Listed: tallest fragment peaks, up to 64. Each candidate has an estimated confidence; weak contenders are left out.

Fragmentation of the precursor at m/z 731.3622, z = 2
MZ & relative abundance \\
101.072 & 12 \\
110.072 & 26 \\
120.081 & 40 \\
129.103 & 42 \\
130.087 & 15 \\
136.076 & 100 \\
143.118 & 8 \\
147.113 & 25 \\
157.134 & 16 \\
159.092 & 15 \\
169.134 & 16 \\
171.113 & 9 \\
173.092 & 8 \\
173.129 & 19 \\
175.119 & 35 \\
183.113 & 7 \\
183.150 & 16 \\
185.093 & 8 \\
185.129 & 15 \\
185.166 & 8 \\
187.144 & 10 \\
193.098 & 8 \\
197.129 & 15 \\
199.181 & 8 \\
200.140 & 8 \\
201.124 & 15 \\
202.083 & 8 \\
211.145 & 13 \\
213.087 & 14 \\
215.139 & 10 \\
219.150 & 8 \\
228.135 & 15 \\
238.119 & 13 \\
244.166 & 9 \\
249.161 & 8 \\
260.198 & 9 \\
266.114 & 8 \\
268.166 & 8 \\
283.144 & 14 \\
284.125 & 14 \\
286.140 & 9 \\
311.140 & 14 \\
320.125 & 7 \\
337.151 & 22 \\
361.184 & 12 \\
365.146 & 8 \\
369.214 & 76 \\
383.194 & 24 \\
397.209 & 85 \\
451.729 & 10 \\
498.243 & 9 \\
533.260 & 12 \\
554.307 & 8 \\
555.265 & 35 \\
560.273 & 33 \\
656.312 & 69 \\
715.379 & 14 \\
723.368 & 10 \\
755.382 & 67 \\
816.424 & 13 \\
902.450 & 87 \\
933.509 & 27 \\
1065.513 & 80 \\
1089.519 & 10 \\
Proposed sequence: [-17.0265]-QTAIYFVTGHGER
ID confidence: almost certain
Other possibilities: none found
Formula: C66H96N18O20 | Explained intensity: 67% | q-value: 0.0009 | Observed mass: 1460.710 Da
Marked peaks: y1 at 175.12 | y3 at 361.18 | y4 at 498.24 | y5 at 555.27 | y6 at 656.31 | y7 at 755.38 | y8 at 902.45 | y8(2+) at 451.73 | y9 at 1065.51 | y9(2+) at 533.26 | b2 at 213.09 | b3 at 284.13 | b4 at 397.21 | b5 at 560.27 | b3-H2O at 266.11 | a2 at 185.09 | a4 at 369.21 | int AI-CO at 157.13 | int TA at 173.09 | int VT-CO at 173.13 | int VT-H2O at 183.11 | int AI at 185.13 | int VT at 201.12 | int YF-CO at 283.14 | int YF at 311.14 | imm. Q at 101.07 | imm. H at 110.07 | imm. F at 120.08 | imm. Y at 136.08

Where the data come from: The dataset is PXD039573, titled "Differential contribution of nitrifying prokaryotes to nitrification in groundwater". Experimental condition: material: groundwater filter biomass (0.2 µm); setting: karstic carbonate rock aquifer groundwater; extract: phenol-chloroform protein extract, in-gel tryptic digest. Proteolysis: trypsin. Fragmentation was carried out by HCD, with Q Exactive HF as the instrument.